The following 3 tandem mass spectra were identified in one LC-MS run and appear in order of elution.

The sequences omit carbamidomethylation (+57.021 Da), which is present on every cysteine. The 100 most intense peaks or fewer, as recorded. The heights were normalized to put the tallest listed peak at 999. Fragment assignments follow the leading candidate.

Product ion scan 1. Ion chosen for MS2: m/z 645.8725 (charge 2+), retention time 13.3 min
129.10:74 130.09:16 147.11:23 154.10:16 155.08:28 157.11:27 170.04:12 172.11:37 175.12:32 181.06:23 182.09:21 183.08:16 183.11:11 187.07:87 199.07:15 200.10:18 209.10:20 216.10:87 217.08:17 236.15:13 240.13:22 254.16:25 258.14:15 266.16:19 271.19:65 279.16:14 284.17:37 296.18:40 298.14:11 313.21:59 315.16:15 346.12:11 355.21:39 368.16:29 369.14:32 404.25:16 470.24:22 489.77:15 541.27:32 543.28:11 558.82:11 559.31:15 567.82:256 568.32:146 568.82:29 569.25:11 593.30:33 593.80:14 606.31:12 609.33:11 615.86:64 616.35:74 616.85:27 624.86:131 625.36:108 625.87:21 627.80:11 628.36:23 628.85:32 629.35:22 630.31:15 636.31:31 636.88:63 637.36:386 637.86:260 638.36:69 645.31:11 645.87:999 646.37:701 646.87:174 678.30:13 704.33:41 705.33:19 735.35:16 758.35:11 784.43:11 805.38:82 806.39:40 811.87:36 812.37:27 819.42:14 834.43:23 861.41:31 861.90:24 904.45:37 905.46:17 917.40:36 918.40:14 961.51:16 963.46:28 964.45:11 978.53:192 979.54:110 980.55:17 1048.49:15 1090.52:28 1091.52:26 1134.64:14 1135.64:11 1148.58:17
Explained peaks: 175.12 (y1), 784.43 (y8), 978.53 (y10), 489.77 (y10(2+)), 1134.64 (y11), 567.82 (y11(2+)), 313.21 (b2), 558.82 (b11(2+)), 157.11 (y1-H2O), 961.51 (y10-NH3), 559.31 (y11-NH3(2+)), 296.18 (b2-NH3), 637.36 (precursor-NH3(2+)), 645.87 (precursor(2+)), 216.10 (internal SAG), 568.32 (y11(2+) iso1), 568.82 (y11(2+) iso2), 637.86 (precursor-NH3(2+) iso1), 638.36 (precursor-NH3(2+) iso2), 646.37 (precursor(2+) iso1), 646.87 (precursor(2+) iso2), 979.54 (y10 iso1), 980.55 (y10 iso2), 1135.64 (y11 iso1)
Putative peptide: RRPPPPLSSAGR [90%]

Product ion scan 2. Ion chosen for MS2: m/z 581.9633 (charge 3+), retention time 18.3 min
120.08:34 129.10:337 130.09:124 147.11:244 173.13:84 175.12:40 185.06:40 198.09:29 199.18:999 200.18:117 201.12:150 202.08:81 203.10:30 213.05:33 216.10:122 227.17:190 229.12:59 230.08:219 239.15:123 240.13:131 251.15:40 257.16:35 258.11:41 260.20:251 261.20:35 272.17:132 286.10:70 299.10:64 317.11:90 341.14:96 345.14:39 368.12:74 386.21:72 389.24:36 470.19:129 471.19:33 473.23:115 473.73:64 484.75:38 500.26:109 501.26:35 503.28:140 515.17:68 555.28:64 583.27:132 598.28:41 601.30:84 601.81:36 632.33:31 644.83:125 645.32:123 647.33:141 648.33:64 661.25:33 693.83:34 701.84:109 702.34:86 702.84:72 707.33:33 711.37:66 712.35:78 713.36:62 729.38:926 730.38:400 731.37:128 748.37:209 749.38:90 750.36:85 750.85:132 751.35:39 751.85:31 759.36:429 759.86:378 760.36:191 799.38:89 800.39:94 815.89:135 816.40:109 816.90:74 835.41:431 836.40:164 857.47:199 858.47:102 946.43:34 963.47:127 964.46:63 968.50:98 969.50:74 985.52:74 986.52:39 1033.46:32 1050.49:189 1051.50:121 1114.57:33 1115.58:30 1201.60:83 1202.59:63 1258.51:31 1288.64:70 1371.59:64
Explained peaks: 147.11 (y1), 260.20 (y2), 389.24 (y3), 503.28 (y4), 632.33 (y5), 729.38 (y6), 857.47 (y7), 985.52 (y8), 1114.57 (y9), 1201.60 (y10), 601.30 (y10(2+)), 1288.64 (y11), 644.83 (y11(2+)), 701.84 (y12(2+)), 815.89 (y14(2+)), 227.17 (b2), 759.36 (b7), 799.38 (b14(2+)), 129.10 (y1-H2O), 130.09 (y1-NH3), 711.37 (y6-H2O), 712.35 (y6-NH3), 968.50 (y8-NH3), 484.75 (y8-NH3(2+)), 750.36 (y13-H2O(2+)), 750.85 (y13-NH3(2+)), 199.18 (a2), 201.12 (internal ID-CO), 202.08 (internal NS), 229.12 (internal ID), 230.08 (internal DN), 257.16 (internal QK), 258.11 (internal EQ), 299.10 (internal DNS-H2O), 317.11 (internal DNS), 341.14 (internal PEN), 345.14 (internal SEQ), 470.19 (internal PENE), 473.23 (internal SEQK), 583.27 (internal PENEL), 200.18 (a2 iso1), 261.20 (y2 iso1), 471.19 (internal PENE iso1), 601.81 (y10(2+) iso1), 702.34 (y12(2+) iso1), 702.84 (y12(2+) iso2), 730.38 (y6 iso1), 751.35 (y13-NH3(2+) iso1), 751.85 (y13-NH3(2+) iso2), 760.36 (b7 iso1), 816.40 (y14(2+) iso1), 816.90 (y14(2+) iso2), 858.47 (y7 iso1), 969.50 (y8-NH3 iso1), 986.52 (y8 iso1), 1115.58 (y9 iso1)
Putative peptide: IIDNSSEQKPENELK [99%]

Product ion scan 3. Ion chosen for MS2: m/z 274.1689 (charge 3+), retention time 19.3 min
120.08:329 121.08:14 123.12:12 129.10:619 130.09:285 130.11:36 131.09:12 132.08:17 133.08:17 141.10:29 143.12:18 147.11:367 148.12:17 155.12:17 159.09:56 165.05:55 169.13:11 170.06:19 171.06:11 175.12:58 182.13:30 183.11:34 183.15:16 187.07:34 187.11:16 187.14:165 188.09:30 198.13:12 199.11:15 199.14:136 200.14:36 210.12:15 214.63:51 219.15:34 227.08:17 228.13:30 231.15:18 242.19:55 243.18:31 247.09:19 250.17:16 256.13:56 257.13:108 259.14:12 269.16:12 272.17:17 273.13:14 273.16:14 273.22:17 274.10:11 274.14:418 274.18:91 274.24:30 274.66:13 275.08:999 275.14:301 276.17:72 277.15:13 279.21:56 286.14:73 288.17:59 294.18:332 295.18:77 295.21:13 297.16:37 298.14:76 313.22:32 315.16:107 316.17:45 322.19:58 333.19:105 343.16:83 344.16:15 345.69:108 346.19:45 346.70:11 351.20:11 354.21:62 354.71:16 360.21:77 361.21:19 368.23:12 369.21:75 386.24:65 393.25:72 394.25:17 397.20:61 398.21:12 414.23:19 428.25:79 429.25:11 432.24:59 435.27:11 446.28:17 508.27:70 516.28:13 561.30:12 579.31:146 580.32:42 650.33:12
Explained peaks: 147.11 (y1), 294.18 (y2), 393.25 (y3), 508.27 (y4), 579.31 (y5), 354.21 (y6(2+)), 242.19 (b2), 313.22 (b3), 428.25 (b4), 214.63 (b4(2+)), 129.10 (y1-H2O), 130.09 (y1-NH3), 276.17 (y2-H2O), 277.15 (y2-NH3), 561.30 (y5-H2O), 345.69 (y6-NH3(2+)), 295.21 (b3-H2O), 286.14 (internal ADV), 315.16 (internal KAD), 414.23 (internal KADV), 120.08 (imm. F), 121.08 (imm. F iso1), 130.11 (y1-H2O iso1), 131.09 (y1-NH3 iso1), 148.12 (y1 iso1), 295.18 (y2 iso1), 316.17 (internal KAD iso1), 346.19 (y6-NH3(2+) iso1), 346.70 (y6-NH3(2+) iso2), 354.71 (y6(2+) iso1), 394.25 (y3 iso1), 429.25 (b4 iso1), 580.32 (y5 iso1)
Putative peptide: LKADVFK [99%]

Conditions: Sampled organism(s): Homo sapiens. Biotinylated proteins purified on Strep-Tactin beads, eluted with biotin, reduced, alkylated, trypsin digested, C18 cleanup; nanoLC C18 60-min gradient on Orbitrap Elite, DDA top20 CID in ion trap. Sample conditions: strain: Flp-In 293 T-REx; material: cells; genotype: BirA*-GR3KR SUMOylation-deficient glucocorticoid receptor (K277,293,703R), tetracycline-inducible; treatment: dexamethasone; time: 6 h; extract: Strep-Tactin biotin pull-down. Digested with trypsin. Tandem mass spectra were obtained on LTQ Orbitrap Elite by means of HCD fragmentation.